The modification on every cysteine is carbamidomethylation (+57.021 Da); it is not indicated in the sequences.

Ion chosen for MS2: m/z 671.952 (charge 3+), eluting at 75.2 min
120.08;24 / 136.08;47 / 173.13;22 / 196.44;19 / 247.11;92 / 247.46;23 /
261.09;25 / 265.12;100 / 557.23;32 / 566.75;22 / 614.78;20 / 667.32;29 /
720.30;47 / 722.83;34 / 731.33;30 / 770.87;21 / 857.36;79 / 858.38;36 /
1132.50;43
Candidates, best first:
1) EYEMESLFQHYCYSK - 90%
Mods: only the fixed ones
Formula: C90H124N20O29S2
Monoisotopic mass: 2012.8285 Da
Matched intensity: 64%
Cleavages seen: 5 of 14
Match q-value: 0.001
Protein match: Xaa-Pro dipeptidase (Pepd, Q5I0D7)
Organism: Rattus norvegicus
Residues the ladder does not order: E1-M4, E5-L7, F8-Q9, C12-K15
Labelled peaks: 265.12 a2; 857.36 y6; 136.08 imm(Y); 720.30 y5; 1132.50 y8; 722.83 y11-NH3 2+; 557.23 y4; 731.33 y11 2+; 120.08 imm(F); 566.75 y8 2+; 614.78 y9-NH3 2+

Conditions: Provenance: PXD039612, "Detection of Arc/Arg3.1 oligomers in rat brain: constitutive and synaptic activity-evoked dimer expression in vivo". Species sampled: Rattus norvegicus. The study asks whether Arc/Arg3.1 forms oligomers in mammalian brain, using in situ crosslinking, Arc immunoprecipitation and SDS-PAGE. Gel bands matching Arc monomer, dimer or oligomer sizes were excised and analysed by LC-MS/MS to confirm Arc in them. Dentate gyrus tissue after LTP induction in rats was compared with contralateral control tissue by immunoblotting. Digested with trypsin. MS/MS on Orbitrap Exploris 480, fragmentation by HCD.